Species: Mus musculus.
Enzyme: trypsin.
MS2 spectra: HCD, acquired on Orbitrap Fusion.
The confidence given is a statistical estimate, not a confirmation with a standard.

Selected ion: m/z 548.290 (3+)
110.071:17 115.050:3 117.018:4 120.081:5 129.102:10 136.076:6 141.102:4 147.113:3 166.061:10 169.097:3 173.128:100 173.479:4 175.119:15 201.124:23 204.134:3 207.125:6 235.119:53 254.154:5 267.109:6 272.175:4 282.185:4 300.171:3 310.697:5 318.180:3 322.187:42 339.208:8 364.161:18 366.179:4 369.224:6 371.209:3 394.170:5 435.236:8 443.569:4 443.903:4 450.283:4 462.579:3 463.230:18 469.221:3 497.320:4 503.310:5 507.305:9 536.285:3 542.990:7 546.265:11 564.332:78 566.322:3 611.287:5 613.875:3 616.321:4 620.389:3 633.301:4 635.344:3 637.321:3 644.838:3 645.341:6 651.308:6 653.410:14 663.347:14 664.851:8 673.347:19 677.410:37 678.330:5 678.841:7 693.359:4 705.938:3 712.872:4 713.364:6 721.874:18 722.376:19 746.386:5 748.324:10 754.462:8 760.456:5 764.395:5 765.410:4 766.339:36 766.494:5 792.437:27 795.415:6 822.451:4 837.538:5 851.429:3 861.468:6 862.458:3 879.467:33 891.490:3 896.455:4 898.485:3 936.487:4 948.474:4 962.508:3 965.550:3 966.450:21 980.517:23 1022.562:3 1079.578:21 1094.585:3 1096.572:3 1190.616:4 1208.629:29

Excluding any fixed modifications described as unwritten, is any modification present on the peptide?
Yes - a diglycine remnant of ubiquitin on K11.

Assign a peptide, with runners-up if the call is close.
1) SLPHEVTSDIK(gg)FR [almost certain, 99%]

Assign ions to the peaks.
175.12: y1
322.19: y2
564.33: y3
677.41: y4
339.21: y4^2
792.44: y5
879.47: y6
980.52: y7
1079.58: y8
1208.63: y9
673.35: y10^2
721.87: y11^2
201.12: b2
435.24: b4
663.35: b6
764.40: b7
851.43: b8
966.45: b9
962.51: y7-18
1190.62: y9-18
712.87: y11-18^2
713.36: y11-17^2
546.27: b5-18
645.34: b6-18
746.39: b7-18
173.13: a2
207.13: internal-PH-28
235.12: internal-PH
267.11: internal-HE
364.16: internal-PHE
366.18: internal-HEV
463.23: internal-PHEV
651.31: internal-PHEVTS
110.07: immonium H
120.08: immonium F
722.38: y11^2 13C

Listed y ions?
y1, y2, y3, y4, y5, y6, y7, y8, y9, y10 and y11.